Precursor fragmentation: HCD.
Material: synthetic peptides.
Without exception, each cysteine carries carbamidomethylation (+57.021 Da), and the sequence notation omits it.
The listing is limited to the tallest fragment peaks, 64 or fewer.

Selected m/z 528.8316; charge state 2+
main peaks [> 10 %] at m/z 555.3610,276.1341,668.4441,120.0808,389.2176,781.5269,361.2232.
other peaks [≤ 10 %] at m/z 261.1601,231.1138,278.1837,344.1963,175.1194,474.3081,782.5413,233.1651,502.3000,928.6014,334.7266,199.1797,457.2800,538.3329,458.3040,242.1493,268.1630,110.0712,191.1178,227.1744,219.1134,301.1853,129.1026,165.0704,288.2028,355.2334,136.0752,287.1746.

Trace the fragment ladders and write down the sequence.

Neutral precursor mass: 1055.649 Da, from m/z 528.8316 at charge 2+.

With water plus a proton (19.018) as the starting point, the y ladder from the C-terminus reads:
y1 175.1194: +156.1016 = R
y2 288.2028: +113.0834 = L/I
y4 458.3040: +170.1012 = possibly A + V, or G + L/I (order not shown)
y5 555.3610: +97.0570 = P
y6 668.4441: +113.0831 = L/I
y7 781.5269: +113.0828 = L/I
y8 928.6014: +147.0745 = F
Remainder from the last y ion to MH+: 128.05 = possibly Q, or A + G (order not shown)

Series: b; read from: N-terminus; start: a proton (1.007):
b(n) 276.1341: +275.1268 = possibly F + Q, or K + M(+15.99) (order not shown)
b(n) 389.2176: +113.0835 = L/I
b(n) 502.3000: +113.0824 = L/I

Together the steps give {128.05}FLLP{170.1012}LR, with each open stretch written as its mass. I and L are not distinguished.

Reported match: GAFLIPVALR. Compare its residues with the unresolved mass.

128.05 Da is GA, whose residues add up to 128.059.
170.1012 Da is VA, whose residues add up to 170.106.
Total: 1055.649 Da calculated, 1055.649 Da from the precursor.

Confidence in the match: high
Fragment ions: 120.08 imm F | 175.12 y1 | 191.12 internal AF-CO | 199.18 internal LI-CO | 219.11 internal AF | 227.17 internal LI | 233.17 internal FL-CO | 261.16 internal FL | 268.16 internal PVA | 276.13 b3 | 278.18 y5 2+ | 288.20 y2 | 334.73 y6 2+ | 361.22 a4 | 389.22 b4 | 458.30 y4 | 474.31 a5 | 502.30 b5 | 538.33 y5-NH3 | 555.36 y5 | 668.44 y6 | 781.53 y7 | 928.60 y8